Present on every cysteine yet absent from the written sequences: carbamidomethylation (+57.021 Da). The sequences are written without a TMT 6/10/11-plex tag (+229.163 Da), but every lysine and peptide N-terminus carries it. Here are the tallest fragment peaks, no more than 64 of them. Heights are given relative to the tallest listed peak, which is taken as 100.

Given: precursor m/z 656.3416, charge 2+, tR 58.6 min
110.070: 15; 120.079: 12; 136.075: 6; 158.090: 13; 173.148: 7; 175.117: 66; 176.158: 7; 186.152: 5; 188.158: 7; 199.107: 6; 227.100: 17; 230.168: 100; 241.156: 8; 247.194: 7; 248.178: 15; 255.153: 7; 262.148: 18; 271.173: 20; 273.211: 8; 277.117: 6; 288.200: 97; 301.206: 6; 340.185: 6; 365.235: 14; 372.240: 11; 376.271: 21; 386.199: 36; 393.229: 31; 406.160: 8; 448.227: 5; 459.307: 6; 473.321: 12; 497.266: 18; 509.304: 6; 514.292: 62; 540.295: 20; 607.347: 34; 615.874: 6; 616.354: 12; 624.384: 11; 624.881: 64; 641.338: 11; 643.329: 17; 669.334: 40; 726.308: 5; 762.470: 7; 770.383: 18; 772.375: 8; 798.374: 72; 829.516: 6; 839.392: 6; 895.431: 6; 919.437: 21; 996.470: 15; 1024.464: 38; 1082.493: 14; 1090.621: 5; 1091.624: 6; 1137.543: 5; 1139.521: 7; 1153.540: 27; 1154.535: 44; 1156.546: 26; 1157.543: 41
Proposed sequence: YFEEPELR (confident)
Modified residues: only the fixed ones
Monoisotopic mass: 1310.6710 Da
Precursor error: -1.8 ppm
Intensity explained: 58%
Bond coverage: 7 of 7
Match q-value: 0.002
Peptide ends: one end was not made by the enzyme
Peak identities: {"230.168": "cleaved tag", "288.200": "y2", "798.374": "b4", "175.117": "y1", "514.292": "y4", "669.334": "b3", "1024.464": "b6", "393.229": "b1", "919.437": "y7", "271.173": "y2-NH3", "540.295": "b2", "497.266": "y4-NH3", "770.383": "a4", "227.100": "int EP", "643.329": "y5", "996.470": "a6", "365.235": "a1", "158.090": "y1-NH3", "120.079": "imm(F)", "641.338": "a3", "772.375": "y6", "895.431": "b5", "277.117": "int FE", "340.185": "int PEL", "136.075": "imm(Y)", "199.107": "int EP-CO", "1137.543": "b7"}

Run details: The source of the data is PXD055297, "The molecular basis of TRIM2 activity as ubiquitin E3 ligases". Species in the dataset: Homo sapiens and Mus musculus. Enzymatic digestion was performed using trypsin. The technique used to fragment the peptides was HCD.